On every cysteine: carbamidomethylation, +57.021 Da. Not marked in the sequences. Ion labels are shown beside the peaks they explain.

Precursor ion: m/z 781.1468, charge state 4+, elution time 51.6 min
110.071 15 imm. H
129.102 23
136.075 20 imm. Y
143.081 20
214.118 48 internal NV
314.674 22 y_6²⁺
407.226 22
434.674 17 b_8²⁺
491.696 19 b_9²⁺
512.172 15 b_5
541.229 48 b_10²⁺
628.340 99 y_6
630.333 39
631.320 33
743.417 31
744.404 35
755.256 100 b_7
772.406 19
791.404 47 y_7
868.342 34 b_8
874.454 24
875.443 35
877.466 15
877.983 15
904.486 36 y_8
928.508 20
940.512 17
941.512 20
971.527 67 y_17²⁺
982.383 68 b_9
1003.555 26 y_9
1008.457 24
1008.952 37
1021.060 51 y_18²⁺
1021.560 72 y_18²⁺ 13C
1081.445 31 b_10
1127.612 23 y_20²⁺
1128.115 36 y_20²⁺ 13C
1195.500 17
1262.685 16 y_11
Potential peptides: {"HDSGDQDINVVSTYISKMKVIYPAVEGR": "good"}
Modifications: none
Monoisotopic mass: 3120.5550 Da
Precursor mass error: +1.0 ppm
Share of listed intensity explained: 67%
Source protein: 5'-nucleotidase (NT5E, P21589)
Taxon: Homo sapiens
Precursor neutral mass: 3120.558 Da
Order not shown by the fragments: H1-D5, Q6-D7, S12-K17, M18-K19, P23-R28

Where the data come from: Sample organism: Homo sapiens. Enzymatic digestion was performed using trypsin. MS2 fragmentation method: HCD.